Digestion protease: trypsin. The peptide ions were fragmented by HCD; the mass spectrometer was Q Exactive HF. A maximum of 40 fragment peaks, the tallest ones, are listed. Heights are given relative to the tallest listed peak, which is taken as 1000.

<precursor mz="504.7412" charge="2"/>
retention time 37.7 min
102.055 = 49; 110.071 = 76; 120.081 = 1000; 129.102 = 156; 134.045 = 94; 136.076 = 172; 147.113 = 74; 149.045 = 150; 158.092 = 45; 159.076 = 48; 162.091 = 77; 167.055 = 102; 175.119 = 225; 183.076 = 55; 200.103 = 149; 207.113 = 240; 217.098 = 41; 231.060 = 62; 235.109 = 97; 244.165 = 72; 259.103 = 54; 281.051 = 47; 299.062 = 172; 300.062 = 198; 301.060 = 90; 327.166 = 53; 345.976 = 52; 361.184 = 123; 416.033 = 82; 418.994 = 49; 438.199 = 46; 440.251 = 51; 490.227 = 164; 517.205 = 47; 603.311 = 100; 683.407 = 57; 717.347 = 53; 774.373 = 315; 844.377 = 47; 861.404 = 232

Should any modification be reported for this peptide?
Negative.

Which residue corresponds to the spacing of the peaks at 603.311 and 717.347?
The separation is 114.036, consistent with asparagine (N) at residue mass 114.043.

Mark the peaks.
[(175.119, "y1"), (361.184, "y3"), (490.227, "y4"), (603.311, "y5"), (717.347, "y6"), (774.373, "y7"), (861.404, "y8"), (235.109, "b2"), (158.092, "y1-NH3"), (844.377, "y8-NH3"), (217.098, "b2-H2O"), (207.113, "a2"), (259.103, "int SGN"), (102.055, "imm E"), (120.081, "imm F")]

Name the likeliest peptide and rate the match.
- FSGNLEADR | 0.99

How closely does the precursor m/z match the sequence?
The mass error is +0.6 ppm, as the calculated m/z is 504.7409.

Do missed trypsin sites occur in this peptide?
No.

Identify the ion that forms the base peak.
m/z 120.081 corresponds to imm F, i.e. the immonium ion of phenylalanine.

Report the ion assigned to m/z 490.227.
Peak m/z 490.227 -> y4: the last 4 residues (EADR), charge 1+.